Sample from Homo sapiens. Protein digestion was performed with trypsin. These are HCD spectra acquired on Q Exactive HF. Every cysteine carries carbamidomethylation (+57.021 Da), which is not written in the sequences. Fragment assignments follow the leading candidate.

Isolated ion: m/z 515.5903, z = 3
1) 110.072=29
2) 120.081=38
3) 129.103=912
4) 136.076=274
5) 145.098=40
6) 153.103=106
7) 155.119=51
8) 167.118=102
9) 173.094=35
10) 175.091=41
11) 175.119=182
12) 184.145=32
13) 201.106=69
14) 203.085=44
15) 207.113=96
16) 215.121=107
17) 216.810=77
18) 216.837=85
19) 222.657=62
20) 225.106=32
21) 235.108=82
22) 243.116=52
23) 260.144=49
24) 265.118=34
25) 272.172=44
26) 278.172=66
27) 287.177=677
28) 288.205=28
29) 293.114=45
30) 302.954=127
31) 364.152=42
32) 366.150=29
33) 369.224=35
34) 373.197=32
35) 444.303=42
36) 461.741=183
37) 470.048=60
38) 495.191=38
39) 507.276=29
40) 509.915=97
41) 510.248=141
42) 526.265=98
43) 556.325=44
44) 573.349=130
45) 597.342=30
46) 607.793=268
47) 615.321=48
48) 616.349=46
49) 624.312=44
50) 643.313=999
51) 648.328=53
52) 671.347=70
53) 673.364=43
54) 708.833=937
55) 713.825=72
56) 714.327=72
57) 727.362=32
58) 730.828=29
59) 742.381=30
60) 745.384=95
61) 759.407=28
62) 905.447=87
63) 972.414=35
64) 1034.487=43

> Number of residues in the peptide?
12 residues long.

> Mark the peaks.
136.076 -> immonium Y, 175.091 -> MA-CO internal, 175.119 -> y1, 203.085 -> MA internal, 207.113 -> AY-CO internal, 222.657 -> y3++, 235.108 -> AY internal, 243.116 -> b2-NH3, 260.144 -> b2, 265.118 -> YE-CO internal, 278.172 -> y4-H2O++, 287.177 -> y4++, 288.205 -> y2, 293.114 -> YE internal, 364.152 -> AYE internal, 366.150 -> MAY internal, 444.303 -> y3, 461.741 -> y7++, 495.191 -> MAYE internal, 509.915 -> precursor-NH3+++, 510.248 -> precursor-NH3+++ 13C, 526.265 -> y8++, 556.325 -> y4-NH3, 573.349 -> y4, 607.793 -> y9++, 643.313 -> y10++, 671.347 -> y5-NH3, 708.833 -> y11++, 742.381 -> y6-NH3, 759.407 -> y6, 905.447 -> y7-NH3, 972.414 -> b8, 1034.487 -> y8-NH3

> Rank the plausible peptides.
KMAYEYADERLR (prob. 0.99)

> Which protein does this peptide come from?
Small ribosomal subunit protein uS14m (MRPS14, O60783), residues 42 to 53.

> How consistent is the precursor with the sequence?
Since the calculated m/z is 515.5890, the error works out to +2.4 ppm.

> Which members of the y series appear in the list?
y1, y2, y3, y4, y6, y7, y8, y9, y10 and y11.